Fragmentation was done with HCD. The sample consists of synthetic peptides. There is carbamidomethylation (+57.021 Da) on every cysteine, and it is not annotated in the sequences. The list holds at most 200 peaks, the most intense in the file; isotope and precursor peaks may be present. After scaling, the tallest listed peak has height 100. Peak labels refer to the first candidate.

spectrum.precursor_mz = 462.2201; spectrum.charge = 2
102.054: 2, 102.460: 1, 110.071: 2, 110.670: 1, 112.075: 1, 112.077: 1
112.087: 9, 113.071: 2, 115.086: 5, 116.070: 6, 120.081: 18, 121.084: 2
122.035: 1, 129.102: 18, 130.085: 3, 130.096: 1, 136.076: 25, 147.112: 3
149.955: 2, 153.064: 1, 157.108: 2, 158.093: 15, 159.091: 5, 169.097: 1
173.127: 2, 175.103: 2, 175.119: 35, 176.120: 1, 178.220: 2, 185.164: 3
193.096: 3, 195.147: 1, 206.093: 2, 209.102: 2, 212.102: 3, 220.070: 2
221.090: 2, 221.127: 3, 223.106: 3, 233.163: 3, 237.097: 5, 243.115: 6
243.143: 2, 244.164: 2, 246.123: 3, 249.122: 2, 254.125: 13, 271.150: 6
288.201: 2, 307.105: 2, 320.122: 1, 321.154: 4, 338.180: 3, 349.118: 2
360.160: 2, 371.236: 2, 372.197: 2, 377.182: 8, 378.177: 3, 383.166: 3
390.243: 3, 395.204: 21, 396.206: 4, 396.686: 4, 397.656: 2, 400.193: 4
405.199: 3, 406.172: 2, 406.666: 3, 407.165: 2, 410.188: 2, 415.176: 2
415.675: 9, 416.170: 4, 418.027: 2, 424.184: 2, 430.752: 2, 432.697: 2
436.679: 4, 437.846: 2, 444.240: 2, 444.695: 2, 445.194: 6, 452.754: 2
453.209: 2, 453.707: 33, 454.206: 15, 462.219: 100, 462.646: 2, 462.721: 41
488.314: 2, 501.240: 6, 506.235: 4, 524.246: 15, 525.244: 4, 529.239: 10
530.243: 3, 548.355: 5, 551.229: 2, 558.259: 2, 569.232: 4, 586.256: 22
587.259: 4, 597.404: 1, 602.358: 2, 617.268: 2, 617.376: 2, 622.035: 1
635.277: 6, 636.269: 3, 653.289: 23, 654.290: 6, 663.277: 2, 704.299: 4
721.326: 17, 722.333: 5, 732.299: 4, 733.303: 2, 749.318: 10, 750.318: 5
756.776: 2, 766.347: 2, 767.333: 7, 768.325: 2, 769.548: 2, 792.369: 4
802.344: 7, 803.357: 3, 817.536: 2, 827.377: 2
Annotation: 462.219 [parent++], 462.721 [parent++ 13C], 175.119 [y_1], 453.707 [parent-NH3++], 136.076 [immonium Y], 653.289 [y_5], 586.256 [b_5], 395.204 [y_3], 721.326 [a_6], 524.246 [y_4], 454.206 [parent-NH3++ 13C], 158.093 [y_1-NH3], 254.125 [b_2-NH3], 529.239 [b_4], 749.318 [b_6], 112.087 [immonium R-NH3], 271.150 [b_2], 654.290 [y_5 13C], 635.277 [y_5-H2O], 501.240 [a_4], 750.318 [b_6 13C], 722.333 [a_6 13C], 321.154 [y_2-NH3], 506.235 [y_4-H2O], 396.206 [y_3 13C], 396.686 [y_6-NH3++], 569.232 [b_5-NH3], 792.369 [y_6-NH3], 587.259 [b_5 13C], 732.299 [b_6-NH3], 400.193 [b_3], 193.096 [internal GY-CO], 405.199 [y_6++], 383.166 [b_3-NH3], 378.177 [y_3-NH3], 636.269 [y_5-NH3], 530.243 [b_4 13C], 338.180 [y_2], 558.259 [a_5], 372.197 [a_3], 221.090 [internal GY], 102.054 [immonium E], 733.303 [b_6-NH3 13C], 453.209 [parent-H2O++], 157.108 [y_1-H2O], 176.120 [y_1 13C]
Possible identities:
* NREEGYR, 99%
Precursor error: -0.0 ppm
Neutral mass: 922.426 Da
Residues the ladder does not order: none